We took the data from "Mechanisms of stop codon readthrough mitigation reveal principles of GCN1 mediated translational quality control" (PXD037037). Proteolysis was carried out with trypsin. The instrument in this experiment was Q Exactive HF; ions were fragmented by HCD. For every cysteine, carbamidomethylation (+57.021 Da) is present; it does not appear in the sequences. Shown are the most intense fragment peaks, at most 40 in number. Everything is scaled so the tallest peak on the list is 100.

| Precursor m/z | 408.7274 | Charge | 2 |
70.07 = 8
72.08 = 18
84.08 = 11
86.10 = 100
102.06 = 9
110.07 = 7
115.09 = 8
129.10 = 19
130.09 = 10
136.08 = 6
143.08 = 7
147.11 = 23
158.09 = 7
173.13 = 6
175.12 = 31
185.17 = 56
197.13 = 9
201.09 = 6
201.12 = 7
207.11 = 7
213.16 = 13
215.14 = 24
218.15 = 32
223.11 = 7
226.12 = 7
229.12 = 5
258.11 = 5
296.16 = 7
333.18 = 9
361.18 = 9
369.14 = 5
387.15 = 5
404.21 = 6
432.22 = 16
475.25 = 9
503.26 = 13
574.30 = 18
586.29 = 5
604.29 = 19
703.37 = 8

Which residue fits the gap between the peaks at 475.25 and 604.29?
The gap equals 129.04 and corresponds to glutamate (E), which has a residue mass of 129.04.

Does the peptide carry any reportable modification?
None to report.

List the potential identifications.
IVEAADAK
Conf.: 0.99

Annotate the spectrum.
86.10: immonium L/I, 185.17: a2, 218.15: y2, 147.11: y1, 129.10: y1-H2O, 604.29: y6, 72.08: immonium V, 213.16: b2, 84.08: immonium K-NH3, 130.09: y1-NH3, 102.06: immonium E, 333.18: y3, 475.25: y5, 703.37: y7, 115.09: internal AA-CO, 143.08: internal AA, 201.12: y2-NH3, 201.09: internal EA, 404.21: y4, 229.12: internal VE, 387.15: internal EAAD, 586.29: y6-H2O, 258.11: internal AAD

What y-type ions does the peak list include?
y1, y2, y3, y4, y5, y6 and y7.

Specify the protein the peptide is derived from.
Iron-sulfur clusters transporter ABCB7, mitochondrial (abtm-1, G4SRS5, Caenorhabditis elegans), residues 417 to 424 (other genes whose proteins hold it: 1).

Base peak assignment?
Ion immonium L/I is the peak at m/z 86.10: the immonium ion of leucine or isoleucine.

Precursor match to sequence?
A theoretical m/z of 408.7267 puts the error at +1.7 ppm.